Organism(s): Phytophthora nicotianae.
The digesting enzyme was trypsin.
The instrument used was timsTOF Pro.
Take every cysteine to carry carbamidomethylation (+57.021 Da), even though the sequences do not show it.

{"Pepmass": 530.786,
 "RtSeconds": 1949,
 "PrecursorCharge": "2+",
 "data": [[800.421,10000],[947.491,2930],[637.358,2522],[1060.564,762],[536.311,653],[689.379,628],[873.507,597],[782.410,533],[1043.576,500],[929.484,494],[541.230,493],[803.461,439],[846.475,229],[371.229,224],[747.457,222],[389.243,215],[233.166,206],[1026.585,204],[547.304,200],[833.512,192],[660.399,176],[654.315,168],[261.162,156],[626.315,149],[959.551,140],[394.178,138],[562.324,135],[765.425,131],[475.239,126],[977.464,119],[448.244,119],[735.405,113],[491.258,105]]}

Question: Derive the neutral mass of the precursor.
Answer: Take the m/z, subtract 1.00728, multiply what remains by 2, and you get 1059.557 Da.

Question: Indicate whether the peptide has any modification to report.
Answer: No modification to report.

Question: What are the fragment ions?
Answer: 233.166 -> a2+, 261.162 -> b2+, 371.229 -> y3-H2O+, 389.243 -> y3+, 536.311 -> y4+, 541.230 -> internal-YTFE, 637.358 -> y5+, 782.410 -> y6-H2O+, 800.421 -> y6+, 929.484 -> y7-H2O+, 947.491 -> y7+

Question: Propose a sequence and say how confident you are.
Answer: LFYTFEIK
Reliability: probable, 90%

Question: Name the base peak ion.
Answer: m/z 800.421 corresponds to y6+, i.e. the last 6 residues (YTFEIK), charge 1+.